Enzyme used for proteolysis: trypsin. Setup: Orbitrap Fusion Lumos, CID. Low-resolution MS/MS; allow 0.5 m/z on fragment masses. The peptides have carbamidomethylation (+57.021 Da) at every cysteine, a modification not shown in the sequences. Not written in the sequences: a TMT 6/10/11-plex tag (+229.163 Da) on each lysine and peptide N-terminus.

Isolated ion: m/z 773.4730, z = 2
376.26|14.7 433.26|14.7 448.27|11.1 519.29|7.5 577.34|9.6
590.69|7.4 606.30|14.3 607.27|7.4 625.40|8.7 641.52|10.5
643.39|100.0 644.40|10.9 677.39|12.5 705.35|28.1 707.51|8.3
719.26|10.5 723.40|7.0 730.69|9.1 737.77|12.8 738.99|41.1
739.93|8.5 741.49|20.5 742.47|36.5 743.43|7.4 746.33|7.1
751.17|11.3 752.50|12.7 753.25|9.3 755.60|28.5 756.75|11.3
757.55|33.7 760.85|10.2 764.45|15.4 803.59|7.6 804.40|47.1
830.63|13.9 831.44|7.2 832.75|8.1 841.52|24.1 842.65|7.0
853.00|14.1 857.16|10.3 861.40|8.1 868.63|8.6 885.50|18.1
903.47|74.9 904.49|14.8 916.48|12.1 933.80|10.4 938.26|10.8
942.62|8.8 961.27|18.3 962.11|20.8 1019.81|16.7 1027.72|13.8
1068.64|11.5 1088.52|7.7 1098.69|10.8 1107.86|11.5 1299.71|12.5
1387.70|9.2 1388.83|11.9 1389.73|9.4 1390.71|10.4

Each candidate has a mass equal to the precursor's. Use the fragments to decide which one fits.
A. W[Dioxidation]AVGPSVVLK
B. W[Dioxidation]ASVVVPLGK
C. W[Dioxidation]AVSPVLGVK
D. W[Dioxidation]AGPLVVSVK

W[Dioxidation]ASVVVPLGK, candidate B.

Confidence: probable, 90%
Annotation:
* 376.26 = y1
* 433.26 = y2
* 448.27 = b1
* 519.29 = b2
* 606.30 = b3
* 607.27 = b3 M+1
* 625.40 = y4-18
* 643.39 = y4
* 644.40 = y4 M+1
* 677.39 = a4
* 705.35 = b4
* 742.47 = y5
* 743.43 = y5 M+1
* 764.45 = prec-18(2+)
* 804.40 = b5
* 841.52 = y6
* 842.65 = y6 M+1
* 885.50 = b6-18
* 903.47 = b6
* 904.49 = b6 M+1
* 1027.72 = y8
* 1098.69 = y9